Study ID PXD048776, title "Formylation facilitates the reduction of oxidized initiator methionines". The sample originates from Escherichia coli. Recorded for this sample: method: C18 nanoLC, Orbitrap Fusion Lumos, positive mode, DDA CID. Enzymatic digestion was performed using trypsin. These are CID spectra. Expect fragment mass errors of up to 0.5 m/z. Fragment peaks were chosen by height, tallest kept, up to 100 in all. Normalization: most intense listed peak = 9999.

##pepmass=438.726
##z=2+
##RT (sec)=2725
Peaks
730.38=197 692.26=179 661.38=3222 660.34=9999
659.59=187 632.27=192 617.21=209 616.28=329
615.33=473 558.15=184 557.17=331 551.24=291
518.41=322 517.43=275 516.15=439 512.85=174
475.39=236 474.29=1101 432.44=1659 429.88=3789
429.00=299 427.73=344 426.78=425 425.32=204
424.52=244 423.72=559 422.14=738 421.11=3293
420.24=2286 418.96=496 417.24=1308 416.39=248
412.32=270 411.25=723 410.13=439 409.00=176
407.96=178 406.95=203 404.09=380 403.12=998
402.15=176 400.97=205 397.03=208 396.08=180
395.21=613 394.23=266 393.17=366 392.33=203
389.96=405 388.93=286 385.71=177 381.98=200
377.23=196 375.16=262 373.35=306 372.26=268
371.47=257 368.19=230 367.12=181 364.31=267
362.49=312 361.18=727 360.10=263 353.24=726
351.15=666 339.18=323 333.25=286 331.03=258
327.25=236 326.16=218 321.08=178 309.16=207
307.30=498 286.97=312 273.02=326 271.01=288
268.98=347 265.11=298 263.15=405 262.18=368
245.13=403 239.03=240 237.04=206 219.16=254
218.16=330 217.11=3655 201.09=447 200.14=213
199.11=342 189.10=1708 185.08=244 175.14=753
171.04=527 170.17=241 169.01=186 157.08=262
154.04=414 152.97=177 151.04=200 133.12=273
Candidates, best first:
1) SEWIVDK - 99%
Modified residues: none; Chemical formula: C40H61N9O13; Intensity explained: 46%; Backbone bonds with an ion: 4 of 6; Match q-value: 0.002; Protein: Mannitol-1-phosphate 5-dehydrogenase (mtlD, Q8XDG9); Location: 180-186; Organism: Escherichia coli; Observed mass: 875.437 Da; Cleavage: one end was not made by the enzyme
Fragment matches: 189.10 is a2+; 199.11 is b2-H2O+; 217.11 is b2+; 245.13 is y2-NH3+; 262.18 is y2+; 361.18 is y3+; 375.16 is a3+; 403.12 is b3+; 404.09 is b3+ iso1; 429.88 is precursor-H2O++; 474.29 is y4+; 475.39 is y4+ iso1; 516.15 is b4+; 615.33 is b5+; 660.34 is y5+; 661.38 is y5+ iso1